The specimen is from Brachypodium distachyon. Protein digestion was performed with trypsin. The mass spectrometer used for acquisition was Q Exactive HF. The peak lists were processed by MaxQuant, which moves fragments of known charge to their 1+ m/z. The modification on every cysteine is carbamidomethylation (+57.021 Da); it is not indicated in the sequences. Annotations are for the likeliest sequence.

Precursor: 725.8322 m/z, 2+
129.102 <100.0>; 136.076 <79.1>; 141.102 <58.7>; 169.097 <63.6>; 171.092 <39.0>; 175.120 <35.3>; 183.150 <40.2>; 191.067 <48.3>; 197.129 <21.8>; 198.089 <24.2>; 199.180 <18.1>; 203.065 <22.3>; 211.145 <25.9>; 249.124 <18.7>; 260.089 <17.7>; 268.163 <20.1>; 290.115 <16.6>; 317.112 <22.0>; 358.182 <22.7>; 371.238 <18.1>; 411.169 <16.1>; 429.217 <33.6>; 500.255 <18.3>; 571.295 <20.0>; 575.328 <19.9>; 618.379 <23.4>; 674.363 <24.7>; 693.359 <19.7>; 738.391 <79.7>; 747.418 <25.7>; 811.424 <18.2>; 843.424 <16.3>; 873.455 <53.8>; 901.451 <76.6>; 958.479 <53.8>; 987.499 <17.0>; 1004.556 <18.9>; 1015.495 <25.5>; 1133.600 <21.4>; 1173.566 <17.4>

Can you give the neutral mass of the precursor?
The m/z less the proton mass (1.00728), all multiplied by 2, is 1449.650 Da.

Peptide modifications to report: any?
No, there is none to report.

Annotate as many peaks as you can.
136.08 (immonium Y); 191.07 (y2); 260.09 (y3-H2O); 317.11 (y4-H2O); 575.33 (b5); 738.39 (b6); 873.46 (a7); 901.45 (b7); 958.48 (b8); 987.50 (a9); 1015.50 (b9); 1173.57 (b11)

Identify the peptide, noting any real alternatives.
VRFTAYYGGTGSDG
Est. probability: 0.99

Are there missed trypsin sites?
1, C-terminal to R2.

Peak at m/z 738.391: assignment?
The identity of the m/z 738.391 peak is b6: the first 6 residues (VRFTAY), charge 1+.